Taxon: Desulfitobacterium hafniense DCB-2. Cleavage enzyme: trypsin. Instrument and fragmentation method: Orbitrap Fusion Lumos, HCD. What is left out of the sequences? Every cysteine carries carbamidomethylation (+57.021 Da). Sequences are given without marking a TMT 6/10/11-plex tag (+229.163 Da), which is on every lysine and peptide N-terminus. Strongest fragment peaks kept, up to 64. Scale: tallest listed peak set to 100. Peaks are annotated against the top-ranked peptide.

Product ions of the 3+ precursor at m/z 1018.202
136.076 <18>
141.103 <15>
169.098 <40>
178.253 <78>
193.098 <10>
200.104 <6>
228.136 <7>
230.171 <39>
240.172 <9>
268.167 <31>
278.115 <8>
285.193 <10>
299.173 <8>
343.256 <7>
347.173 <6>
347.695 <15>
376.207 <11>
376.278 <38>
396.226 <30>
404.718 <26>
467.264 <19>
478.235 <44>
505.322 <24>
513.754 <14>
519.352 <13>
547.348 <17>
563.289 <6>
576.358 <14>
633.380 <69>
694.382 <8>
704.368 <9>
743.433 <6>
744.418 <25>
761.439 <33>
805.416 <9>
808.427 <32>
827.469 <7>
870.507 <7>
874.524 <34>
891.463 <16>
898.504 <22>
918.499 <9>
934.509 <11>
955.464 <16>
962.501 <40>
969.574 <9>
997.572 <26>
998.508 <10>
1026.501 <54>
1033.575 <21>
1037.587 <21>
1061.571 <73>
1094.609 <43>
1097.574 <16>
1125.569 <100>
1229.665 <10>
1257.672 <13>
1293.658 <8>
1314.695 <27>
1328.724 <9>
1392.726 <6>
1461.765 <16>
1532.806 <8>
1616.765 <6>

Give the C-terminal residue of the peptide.
K = lysine.

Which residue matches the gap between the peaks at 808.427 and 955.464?
Taking the difference yields 147.037, in agreement with methionine (M) with oxidation, residue mass 147.035.

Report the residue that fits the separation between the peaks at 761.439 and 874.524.
The separation is 113.085, consistent with leucine or isoleucine (L/I) at residue mass 113.084.

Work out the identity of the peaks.
136.076	imm Y
141.103	internal PA-CO
169.098	internal PA
200.104	internal QA
228.136	internal VQ
230.171	intact tag
268.167	internal AVP
278.115	internal GYG
299.173	internal AVQ
343.256	b1
347.173	internal QAF
376.278	y1
396.226	internal PAVQ
467.264	internal PAVQA
505.322	y2
519.352	a3
547.348	b3
576.358	y3
633.380	y4
694.382	b4
743.433	y5-H2O
744.418	y5-NH3
761.439	y5
808.427	b6
874.524	y6
891.463	b7-CH4SO
955.464	b7
962.501	b8-CH4SO
998.508	a8
1026.501	b8
1037.587	y7
1061.571	b9-CH4SO
1094.609	y8
1097.574	a9
1125.569	b9
1229.665	b11-CH4SO
1257.672	y9
1293.658	b11
1314.695	y10
1328.724	b12-CH4SO
1392.726	b12
1461.765	y11
1532.806	y12

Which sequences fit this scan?
LGFM(ox)GGM(ox)AVPAVQAFGYGYLQGAEK
ID confidence: 99%
Runners-up: nothing close

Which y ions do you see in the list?
y1, y2, y3, y4, y5, y6, y7, y8, y9, y10, y11 and y12.

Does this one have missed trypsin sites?
No missed sites.